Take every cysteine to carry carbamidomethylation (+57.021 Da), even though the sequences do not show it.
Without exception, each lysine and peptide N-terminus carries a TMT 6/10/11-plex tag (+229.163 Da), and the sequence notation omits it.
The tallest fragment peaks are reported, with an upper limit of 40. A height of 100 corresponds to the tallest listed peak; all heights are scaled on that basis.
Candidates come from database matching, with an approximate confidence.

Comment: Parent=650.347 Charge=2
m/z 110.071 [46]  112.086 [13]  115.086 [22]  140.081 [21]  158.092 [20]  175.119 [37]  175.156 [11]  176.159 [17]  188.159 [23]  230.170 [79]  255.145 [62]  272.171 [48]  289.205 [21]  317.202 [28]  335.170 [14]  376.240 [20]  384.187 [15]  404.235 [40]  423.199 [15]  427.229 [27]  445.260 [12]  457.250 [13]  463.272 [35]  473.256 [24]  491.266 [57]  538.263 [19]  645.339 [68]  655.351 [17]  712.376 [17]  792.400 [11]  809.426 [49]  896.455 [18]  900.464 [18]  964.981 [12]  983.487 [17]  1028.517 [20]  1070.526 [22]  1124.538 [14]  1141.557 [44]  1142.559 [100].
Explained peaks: 175.119 y1 +R, 272.171 y2 +P, 457.250 y4 +GQ, 655.351 y6 +PT, 712.376 y7 +G, 809.426 y8 +P, 896.455 y9 +S, 983.487 y10 +S, 317.202 b1 +S, 404.235 b2 +S, 491.266 b3 +S, 645.339 b5 +PG, 900.464 b8 +PTG, 1028.517 b9 +Q, 158.092 y1-NH3, 255.145 y2-NH3, 792.400 y8-NH3, 473.256 b3-H2O, 289.205 a1, 376.240 a2, 463.272 a3, 384.187 internal PTGQ, 538.263 internal PGPTGQ, 112.086 R-NH3 immonium, 230.170 intact tag
Peptide: SSSPGPTGQPR
Assignment confidence: very strong
Mods: only the fixed ones; Monoisotopic mass: 1298.6782 Da; Backbone bonds with an ion: 9 of 10; Protein: Solute carrier family 25 member 3 (SLC25A3, Q00325); Location: 31-41; Neutral mass: 1298.679 Da

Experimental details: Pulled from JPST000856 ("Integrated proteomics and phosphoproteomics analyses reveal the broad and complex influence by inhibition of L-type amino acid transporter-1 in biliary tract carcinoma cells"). Taxon: Homo sapiens. Recorded for this sample: strain: KKU-100; material: biliary tract cancer cells; extract: whole proteome. Proteins were cut into peptides with trypsin. Mass spectrometer used: Q Exactive.